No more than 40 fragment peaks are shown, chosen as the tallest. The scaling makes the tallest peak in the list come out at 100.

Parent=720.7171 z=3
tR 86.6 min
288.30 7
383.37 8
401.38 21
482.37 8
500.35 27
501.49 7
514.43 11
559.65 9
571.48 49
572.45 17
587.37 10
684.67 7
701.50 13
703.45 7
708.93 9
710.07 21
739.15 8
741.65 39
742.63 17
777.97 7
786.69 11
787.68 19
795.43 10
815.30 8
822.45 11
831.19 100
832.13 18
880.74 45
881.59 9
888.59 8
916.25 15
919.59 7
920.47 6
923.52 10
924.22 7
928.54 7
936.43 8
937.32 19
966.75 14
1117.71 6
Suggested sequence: DLTAVSNN(deam)AGVDNFGLGLLLR
How sure: toss-up
Other candidates: DLTAVSNNAGVDN(deam)FGLGLLLR - long shot; DLTAVSN(deam)NAGVDNFGLGLLLR - long shot
Positional isomers that this scan does not fully resolve.
Observed mass: 2159.129 Da
Fragment assignments (top candidate): y2 = 288.30, y3 = 401.38, y4 = 514.43, y5 = 571.48, y6 = 684.67, y7 = 741.65, y8 = 888.59, y10 = 1117.71, y10²⁺ = 559.65, y15²⁺ = 787.68, y16²⁺ = 831.19, y18²⁺ = 916.25, y19²⁺ = 966.75, b5 = 500.35, b6 = 587.37, b15²⁺ = 739.15, b16²⁺ = 795.43, b19²⁺ = 937.32, y3-H2O = 383.37, b5-H2O = 482.37, b16-H2O²⁺ = 786.69, b7 or b14-H2O²⁺ = 701.50, y17²⁺ or b18²⁺ = 880.74, b5 isotope = 501.49, y5 isotope = 572.45, y7 isotope = 742.63

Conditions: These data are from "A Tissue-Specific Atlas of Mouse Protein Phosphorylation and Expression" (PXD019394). The sample analysed here came from Mus musculus. Sample details: run type: fraction series; material: brain; extract: whole proteome, in-gel tryptic digest; fraction: 7. The protease used was trypsin. Acquisition: CID on LTQ Orbitrap. Fragments were measured at unit resolution, so match them within 0.5 m/z.